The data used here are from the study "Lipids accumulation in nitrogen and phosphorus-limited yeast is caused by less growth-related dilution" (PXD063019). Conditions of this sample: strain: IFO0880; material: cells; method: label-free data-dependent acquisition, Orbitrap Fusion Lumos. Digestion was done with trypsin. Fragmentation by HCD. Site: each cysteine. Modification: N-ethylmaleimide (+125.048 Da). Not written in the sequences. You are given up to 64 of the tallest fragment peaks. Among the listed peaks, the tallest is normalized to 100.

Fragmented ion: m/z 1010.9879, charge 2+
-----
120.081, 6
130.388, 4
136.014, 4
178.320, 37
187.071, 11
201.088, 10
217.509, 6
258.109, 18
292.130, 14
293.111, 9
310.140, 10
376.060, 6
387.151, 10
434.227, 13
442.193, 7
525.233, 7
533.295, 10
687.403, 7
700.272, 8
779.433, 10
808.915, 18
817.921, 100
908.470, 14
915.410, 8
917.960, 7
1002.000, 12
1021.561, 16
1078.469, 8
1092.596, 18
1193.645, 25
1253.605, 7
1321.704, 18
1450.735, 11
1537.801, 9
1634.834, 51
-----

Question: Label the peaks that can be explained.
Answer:
| m/z | ion |
|---|---|
| 120.08 | Imm-F |
| 187.07 | b2 |
| 201.09 | internal-EA |
| 258.11 | b3 |
| 387.15 | b4 |
| 434.23 | y4 |
| 442.19 | internal-PSEQ |
| 533.30 | y5 |
| 700.27 | b7 |
| 779.43 | y7 |
| 808.92 | y15-H2O^2 |
| 817.92 | y15^2 |
| 908.47 | y8 |
| 917.96 | y17^2 |
| 1021.56 | y9 |
| 1092.60 | y10 |
| 1193.65 | y11 |
| 1321.70 | y12 |
| 1450.74 | y13 |
| 1634.83 | y15 |

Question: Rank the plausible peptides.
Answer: GEAEPSEQTALEFVVQ(+0.98)SAK
Assignment confidence: 95%
Could also be: nothing close

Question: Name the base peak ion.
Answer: m/z 817.921 = y15^2; the last 15 residues (PSEQTALEFVVQSAK), charge 2+.